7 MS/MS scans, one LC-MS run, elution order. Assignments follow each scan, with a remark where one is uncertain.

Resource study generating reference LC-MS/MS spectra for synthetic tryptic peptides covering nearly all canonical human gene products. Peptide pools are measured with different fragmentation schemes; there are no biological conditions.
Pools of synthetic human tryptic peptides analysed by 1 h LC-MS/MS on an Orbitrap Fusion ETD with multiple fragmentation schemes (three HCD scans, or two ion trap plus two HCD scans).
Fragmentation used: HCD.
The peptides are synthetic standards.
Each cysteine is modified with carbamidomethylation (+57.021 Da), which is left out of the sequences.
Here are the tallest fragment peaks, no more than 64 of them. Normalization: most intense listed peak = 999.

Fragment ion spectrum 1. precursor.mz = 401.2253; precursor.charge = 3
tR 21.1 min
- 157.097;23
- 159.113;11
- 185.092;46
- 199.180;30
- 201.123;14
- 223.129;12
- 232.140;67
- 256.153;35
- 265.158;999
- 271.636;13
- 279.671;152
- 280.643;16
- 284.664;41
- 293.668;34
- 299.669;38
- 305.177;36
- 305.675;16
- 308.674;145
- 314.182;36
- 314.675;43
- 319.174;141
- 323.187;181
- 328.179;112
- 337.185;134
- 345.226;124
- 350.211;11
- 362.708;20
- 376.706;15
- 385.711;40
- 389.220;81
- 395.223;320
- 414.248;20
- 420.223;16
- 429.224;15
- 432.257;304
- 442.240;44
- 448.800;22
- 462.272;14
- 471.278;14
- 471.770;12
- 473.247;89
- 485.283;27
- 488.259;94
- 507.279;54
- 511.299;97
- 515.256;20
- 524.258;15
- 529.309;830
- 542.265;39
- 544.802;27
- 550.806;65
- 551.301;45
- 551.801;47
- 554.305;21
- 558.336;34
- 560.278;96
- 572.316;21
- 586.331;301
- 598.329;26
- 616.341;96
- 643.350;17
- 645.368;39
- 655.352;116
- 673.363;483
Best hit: TSRGALSPSLGR
Assignment confidence: almost certain, 99%
Elemental formula: C49H88N18O17
Error: -2.8 ppm
Identified fragments:
157.097 int(SP-CO)
185.092 int(SP)
201.123 int(LS)
232.140 y2
256.153 y5-H2O 2+
265.158 y5 2+
284.664 b6-H2O 2+
293.668 b6 2+
299.669 y6-H2O 2+
308.674 y6 2+
328.179 b7-H2O 2+
337.185 b7 2+
345.226 y3
376.706 b8-H2O 2+
385.711 b8 2+
395.223 parent-H2O 3+
414.248 y4-H2O
420.223 b9-H2O 2+
429.224 b9 2+
432.257 y4
473.247 b5
511.299 y5-H2O
529.309 y5
550.806 y11 2+
558.336 a6
586.331 b6
598.329 y6-H2O
616.341 y6
645.368 a7
655.352 b7-H2O
673.363 b7

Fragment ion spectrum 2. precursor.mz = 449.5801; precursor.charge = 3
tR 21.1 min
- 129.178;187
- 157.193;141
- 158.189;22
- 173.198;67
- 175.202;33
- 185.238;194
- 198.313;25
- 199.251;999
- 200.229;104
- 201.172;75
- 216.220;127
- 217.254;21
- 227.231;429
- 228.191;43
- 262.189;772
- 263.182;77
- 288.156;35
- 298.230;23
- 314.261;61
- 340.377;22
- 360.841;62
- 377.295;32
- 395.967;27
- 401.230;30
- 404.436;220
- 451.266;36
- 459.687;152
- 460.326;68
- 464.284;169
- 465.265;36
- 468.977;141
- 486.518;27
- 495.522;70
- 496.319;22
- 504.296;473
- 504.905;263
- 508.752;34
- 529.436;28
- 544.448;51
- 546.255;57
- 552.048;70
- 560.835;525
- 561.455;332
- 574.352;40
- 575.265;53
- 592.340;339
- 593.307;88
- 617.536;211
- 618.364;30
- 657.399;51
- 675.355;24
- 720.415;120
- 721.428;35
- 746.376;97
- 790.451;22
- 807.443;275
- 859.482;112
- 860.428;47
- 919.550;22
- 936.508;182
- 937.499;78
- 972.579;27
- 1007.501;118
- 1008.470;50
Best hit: LLIAESKQSDSR
Assignment confidence: about even, 60%
Lower-ranked matches: something unlisted (about even, 40%)
Identified fragments: no assignments

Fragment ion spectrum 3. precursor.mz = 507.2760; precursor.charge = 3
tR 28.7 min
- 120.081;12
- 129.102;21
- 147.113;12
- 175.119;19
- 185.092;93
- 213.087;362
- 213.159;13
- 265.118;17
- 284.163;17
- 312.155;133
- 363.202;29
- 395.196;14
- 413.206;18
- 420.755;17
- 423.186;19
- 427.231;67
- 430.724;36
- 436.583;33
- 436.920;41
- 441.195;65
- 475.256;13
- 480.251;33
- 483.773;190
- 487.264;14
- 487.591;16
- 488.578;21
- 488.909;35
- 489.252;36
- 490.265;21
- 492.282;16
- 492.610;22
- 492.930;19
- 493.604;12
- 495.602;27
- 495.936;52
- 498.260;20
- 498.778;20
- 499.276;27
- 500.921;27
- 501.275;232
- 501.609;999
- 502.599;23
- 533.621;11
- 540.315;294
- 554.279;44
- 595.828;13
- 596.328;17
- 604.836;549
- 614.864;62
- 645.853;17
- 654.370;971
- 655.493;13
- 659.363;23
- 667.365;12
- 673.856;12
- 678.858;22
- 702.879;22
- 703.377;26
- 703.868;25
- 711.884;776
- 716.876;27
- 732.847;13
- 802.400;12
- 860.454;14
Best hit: PDVELIQHRAWR
Assignment confidence: almost certain, 99%
Elemental formula: C68H106N22O18
Error: +0.4 ppm
Identified fragments:
175.119 y1
185.092 a2
213.087 b2
284.163 a3
312.155 b3
363.202 y5 2+
413.206 a4
423.186 b4-H2O
427.231 y6 2+
436.583 y10 3+
436.920 y10 3+ iso1
441.195 b4
475.256 y7-NH3 2+
483.773 y7 2+
501.275 parent-H2O 3+
540.315 y8 2+
554.279 b5
595.828 y9-H2O 2+
596.328 y9-NH3 2+
604.836 y9 2+
645.853 y10-NH3 2+
654.370 y10 2+
667.365 b6
702.879 y11-H2O 2+
703.377 y11-NH3 2+
711.884 y11 2+

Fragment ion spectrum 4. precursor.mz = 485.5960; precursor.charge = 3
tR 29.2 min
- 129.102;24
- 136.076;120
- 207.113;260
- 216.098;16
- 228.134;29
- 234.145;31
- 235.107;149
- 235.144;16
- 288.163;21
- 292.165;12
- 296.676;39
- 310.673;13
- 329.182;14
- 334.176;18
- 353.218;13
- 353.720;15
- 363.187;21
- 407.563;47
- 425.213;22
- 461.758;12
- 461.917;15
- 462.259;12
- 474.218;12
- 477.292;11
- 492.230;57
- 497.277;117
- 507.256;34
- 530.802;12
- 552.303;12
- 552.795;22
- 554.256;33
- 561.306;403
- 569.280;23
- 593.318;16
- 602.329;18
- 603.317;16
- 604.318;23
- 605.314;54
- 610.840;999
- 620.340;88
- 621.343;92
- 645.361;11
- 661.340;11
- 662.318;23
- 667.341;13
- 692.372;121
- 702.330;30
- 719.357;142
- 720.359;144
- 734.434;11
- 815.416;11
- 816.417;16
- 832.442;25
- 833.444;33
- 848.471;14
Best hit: AYVQARVLESYR
Assignment confidence: almost certain, 99%
Elemental formula: C65H103N19O19
Error: -1.1 ppm
Identified fragments:
136.076 immonium Y
207.113 a2
228.134 int(VQ)
235.107 b2
334.176 b3
407.563 y10 3+
425.213 y3
461.758 y7 2+
461.917 y11 3+
462.259 y7 2+ iso1
497.277 y8 2+
552.303 y9-H2O 2+
552.795 y9-NH3 2+
554.256 y4
561.306 y9 2+
602.329 y10-NH3 2+
610.840 y10 2+
667.341 y5
692.372 y11 2+
Likely co-fragmented peptide: YKSQILNLEESK, 3+, precursor 484.60. Ions: y2 234.145, b2 292.165, y3 363.187, y4 492.230, b4 507.256, y5 605.314, b5 620.340, y6 719.357, y7 832.442

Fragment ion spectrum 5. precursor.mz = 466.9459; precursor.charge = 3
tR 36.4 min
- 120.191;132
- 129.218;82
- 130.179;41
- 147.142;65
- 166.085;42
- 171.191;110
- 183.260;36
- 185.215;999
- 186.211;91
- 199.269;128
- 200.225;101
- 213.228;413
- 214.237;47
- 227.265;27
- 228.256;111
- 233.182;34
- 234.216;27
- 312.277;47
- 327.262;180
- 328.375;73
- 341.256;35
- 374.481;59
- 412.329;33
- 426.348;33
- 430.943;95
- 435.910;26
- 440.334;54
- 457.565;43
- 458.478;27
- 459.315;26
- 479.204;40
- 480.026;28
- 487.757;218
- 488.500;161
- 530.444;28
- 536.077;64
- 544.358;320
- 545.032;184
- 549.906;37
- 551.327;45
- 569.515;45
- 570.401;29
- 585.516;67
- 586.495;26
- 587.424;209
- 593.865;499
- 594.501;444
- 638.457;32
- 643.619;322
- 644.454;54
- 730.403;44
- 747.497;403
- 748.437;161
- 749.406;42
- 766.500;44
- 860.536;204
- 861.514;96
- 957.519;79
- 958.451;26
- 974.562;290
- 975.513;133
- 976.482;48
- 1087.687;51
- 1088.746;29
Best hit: IVVLNLCGNRLK
Assignment confidence: about even, 60%
Lower-ranked matches: something unlisted (about even, 40%)
Identified fragments:
487.757 y8 2+

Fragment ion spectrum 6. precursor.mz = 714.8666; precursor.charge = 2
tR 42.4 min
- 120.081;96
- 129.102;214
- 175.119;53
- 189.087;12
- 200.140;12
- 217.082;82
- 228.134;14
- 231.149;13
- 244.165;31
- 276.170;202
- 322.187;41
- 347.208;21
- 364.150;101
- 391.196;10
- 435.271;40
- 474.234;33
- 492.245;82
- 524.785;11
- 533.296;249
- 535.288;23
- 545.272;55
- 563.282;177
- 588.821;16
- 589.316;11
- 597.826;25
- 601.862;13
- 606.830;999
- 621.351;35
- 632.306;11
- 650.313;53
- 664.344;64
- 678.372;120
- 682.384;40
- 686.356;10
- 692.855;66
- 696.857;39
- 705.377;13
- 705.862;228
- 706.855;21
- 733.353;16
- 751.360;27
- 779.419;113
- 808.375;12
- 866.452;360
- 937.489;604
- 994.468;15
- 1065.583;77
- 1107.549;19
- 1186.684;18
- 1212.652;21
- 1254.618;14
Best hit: TDFKASTGWLFR
Assignment confidence: almost certain, 99%
Elemental formula: C67H97N17O18
Error: -0.8 ppm
Identified fragments:
120.081 immonium F
175.119 y1
189.087 a2
200.140 int(KA)
217.082 b2
276.170 int(FK)
322.187 y2
347.208 int(FKA)
364.150 b3
391.196 int(DFK)
435.271 y3
474.234 b4-H2O
492.245 b4
524.785 y9-NH3 2+
533.296 y9 2+
535.288 a5
545.272 b5-H2O
563.282 b5
597.826 y10-H2O 2+
606.830 y10 2+
621.351 y4
632.306 b6-H2O
650.313 b6
664.344 y11 2+
678.372 y5
705.862 parent-H2O 2+
733.353 b7-H2O
751.360 b7
779.419 y6
808.375 b8
866.452 y7
937.489 y8
994.468 b9
1065.583 y9
1107.549 b10
1212.652 y10
1254.618 b11

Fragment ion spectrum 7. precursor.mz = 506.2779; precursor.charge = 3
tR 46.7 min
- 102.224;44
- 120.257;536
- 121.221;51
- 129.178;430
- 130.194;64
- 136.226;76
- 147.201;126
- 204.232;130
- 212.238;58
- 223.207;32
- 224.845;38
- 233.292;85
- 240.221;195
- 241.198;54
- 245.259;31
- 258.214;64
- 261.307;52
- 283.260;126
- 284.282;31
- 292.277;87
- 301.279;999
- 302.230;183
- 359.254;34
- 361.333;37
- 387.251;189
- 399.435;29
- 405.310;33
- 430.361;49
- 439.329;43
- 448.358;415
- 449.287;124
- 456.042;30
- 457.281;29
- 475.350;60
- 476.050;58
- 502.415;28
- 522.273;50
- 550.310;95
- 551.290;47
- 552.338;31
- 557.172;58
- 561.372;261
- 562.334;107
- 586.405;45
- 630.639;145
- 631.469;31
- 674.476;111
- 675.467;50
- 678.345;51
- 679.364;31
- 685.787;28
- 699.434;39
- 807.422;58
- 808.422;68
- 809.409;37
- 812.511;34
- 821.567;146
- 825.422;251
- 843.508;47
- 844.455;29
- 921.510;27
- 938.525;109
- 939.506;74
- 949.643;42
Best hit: EQFYKFIIFPGK
Assignment confidence: about even, 60%
Lower-ranked matches: something unlisted (about even, 40%)
Identified fragments: no assignments